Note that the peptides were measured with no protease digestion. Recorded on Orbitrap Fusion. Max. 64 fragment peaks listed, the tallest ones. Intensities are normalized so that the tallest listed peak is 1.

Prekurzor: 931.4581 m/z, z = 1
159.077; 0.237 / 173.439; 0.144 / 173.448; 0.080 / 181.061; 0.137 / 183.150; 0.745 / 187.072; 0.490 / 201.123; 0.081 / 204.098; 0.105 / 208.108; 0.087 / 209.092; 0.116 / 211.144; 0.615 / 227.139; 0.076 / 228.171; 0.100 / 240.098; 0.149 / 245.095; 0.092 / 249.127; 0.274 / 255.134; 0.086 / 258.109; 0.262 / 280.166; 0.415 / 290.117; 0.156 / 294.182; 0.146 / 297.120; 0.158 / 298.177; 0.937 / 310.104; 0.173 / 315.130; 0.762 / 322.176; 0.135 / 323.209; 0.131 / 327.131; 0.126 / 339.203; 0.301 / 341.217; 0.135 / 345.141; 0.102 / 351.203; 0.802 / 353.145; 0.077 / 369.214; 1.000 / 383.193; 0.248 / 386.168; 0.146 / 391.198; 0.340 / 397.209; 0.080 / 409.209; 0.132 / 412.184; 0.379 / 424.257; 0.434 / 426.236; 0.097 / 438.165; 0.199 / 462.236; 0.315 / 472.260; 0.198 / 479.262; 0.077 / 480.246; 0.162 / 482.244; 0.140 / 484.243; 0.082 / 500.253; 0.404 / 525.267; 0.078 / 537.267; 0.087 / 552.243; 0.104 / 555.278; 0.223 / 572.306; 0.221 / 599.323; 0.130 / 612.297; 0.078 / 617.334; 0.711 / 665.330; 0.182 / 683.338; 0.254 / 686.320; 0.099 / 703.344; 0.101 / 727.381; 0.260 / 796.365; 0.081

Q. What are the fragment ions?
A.
ion	m/z
a2	159.08
b2	187.07
y2	249.13
int(PLS-H2O)	280.17
int(SAM)	290.12
int(PLS)	298.18
b3	315.13
int(QPL)	339.20
int(PLSA)	369.21
b4	412.18
int(QPLS)	426.24
int(PLSAM)	500.25
b5	525.27
y6-H2O	599.32
b6	612.30
y6	617.33
b7-H2O	665.33
b7	683.34
y7-H2O	727.38
b8-H2O	796.37

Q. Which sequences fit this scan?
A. GEQPLSAMV
Certainty: confident

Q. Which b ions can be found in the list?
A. b2, b3, b4, b5, b6 and b7.

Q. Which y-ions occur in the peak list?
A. y2 and y6.

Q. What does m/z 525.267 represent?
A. m/z 525.267 represents b5, namely the first 5 residues (GEQPL), charge 1+.

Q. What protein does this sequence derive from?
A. Ubiquitin-like modifier-activating enzyme 1 (UBA1, P22314), residues 213 to 221.